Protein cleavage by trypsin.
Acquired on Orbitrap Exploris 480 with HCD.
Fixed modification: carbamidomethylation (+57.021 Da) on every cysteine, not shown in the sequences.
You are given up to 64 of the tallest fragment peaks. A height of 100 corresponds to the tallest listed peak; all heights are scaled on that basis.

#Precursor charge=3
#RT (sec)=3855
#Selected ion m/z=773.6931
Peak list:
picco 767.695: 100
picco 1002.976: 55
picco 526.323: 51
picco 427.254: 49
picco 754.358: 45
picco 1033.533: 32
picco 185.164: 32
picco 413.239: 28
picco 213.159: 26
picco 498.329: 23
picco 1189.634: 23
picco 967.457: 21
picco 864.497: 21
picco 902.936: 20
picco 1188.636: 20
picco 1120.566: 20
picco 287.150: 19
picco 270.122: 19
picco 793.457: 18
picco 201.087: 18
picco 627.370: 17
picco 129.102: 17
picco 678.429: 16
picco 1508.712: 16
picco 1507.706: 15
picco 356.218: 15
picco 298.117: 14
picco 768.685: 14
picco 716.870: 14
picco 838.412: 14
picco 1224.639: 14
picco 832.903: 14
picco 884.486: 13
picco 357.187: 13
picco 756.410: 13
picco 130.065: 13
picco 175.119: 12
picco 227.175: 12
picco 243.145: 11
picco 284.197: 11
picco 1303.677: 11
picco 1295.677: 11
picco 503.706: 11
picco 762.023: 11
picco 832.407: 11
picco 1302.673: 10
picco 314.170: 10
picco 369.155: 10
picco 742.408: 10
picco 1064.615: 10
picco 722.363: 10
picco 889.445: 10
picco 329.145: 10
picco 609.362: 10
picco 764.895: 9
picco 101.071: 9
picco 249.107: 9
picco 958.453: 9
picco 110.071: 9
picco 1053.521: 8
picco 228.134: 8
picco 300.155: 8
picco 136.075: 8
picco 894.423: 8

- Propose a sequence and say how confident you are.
  QWAEENEHACSLADYVIKR 0.90

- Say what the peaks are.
  101.071	a1
110.071	imm(H)
136.075	imm(Y)
175.119	y1
287.150	a2
298.117	b2-NH3
300.155	int(LAD)
369.155	b3-NH3
503.706	b8-H2O(2+)
678.429	y5
716.870	y12(2+)
767.695	prec-H2O(3+)
793.457	y6
838.412	y14(2+)
864.497	y7
894.423	y15-NH3(2+)
902.936	y15(2+)
958.453	y16-H2O(2+)
967.457	y16(2+)
1002.976	y17(2+)
1064.615	y9
1224.639	y10
1295.677	y11
Further peaks fit a co-eluting peptide: VLAEQIGVPM[Oxidation]YSEPDSKNPVK/3 at m/z 773.06, with b2 213.159, b3 284.197, b4 413.239, y8 884.486, y13 1507.706